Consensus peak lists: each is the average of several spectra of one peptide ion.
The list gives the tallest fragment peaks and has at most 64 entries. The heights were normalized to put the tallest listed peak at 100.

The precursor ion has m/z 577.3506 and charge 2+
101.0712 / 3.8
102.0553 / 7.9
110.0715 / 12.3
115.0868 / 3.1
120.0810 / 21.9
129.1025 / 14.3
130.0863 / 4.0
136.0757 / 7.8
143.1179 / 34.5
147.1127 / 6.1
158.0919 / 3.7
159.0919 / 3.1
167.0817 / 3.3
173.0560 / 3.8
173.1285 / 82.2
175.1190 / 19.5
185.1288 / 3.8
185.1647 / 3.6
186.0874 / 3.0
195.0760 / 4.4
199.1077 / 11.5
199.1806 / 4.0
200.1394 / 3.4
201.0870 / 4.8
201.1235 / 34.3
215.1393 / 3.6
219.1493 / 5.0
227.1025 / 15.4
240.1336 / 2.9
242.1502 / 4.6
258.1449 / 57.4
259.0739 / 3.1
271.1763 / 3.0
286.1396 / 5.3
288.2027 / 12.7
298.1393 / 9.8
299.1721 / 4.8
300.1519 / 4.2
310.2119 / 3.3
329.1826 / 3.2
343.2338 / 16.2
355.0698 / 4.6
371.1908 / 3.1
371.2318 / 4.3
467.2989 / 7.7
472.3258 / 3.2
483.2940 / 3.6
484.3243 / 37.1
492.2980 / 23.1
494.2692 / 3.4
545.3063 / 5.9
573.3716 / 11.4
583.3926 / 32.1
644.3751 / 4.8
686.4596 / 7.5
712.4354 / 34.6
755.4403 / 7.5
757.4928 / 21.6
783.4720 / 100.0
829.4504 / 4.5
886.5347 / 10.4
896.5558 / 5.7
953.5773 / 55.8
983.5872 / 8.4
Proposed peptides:
1) SLGIAEVPVIR - 0.99
Mods: none
Molecular formula: C52H92N14O15
Matched intensity: 63%
Cleavages seen: 8 of 10
Taxon: Escherichia coli
Order taken from the database: S1-L2, P8-V9
Interpreted peaks:
  175.12 y(1)
  288.20 y(2)
  484.32 y(4)
  583.39 y(5)
  712.44 y(6)
  783.47 y(7)
  896.56 y(8)
  953.58 y(9)
  201.12 b(2)
  258.14 b(3)
  371.23 b(4)
  158.09 y(1)-NH3
  271.18 y(2)-NH3
  467.30 y(4)-NH3
  240.13 b(3)-H2O
  173.13 a(2)
  343.23 a(4)
  185.13 internal IA
  201.09 internal AE
  242.15 internal GIA
  300.15 internal AEV
  310.21 internal PVI
  371.19 internal GIAE
  102.06 E immonium

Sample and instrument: Derived from Escherichia coli. MS2 fragmentation method: HCD.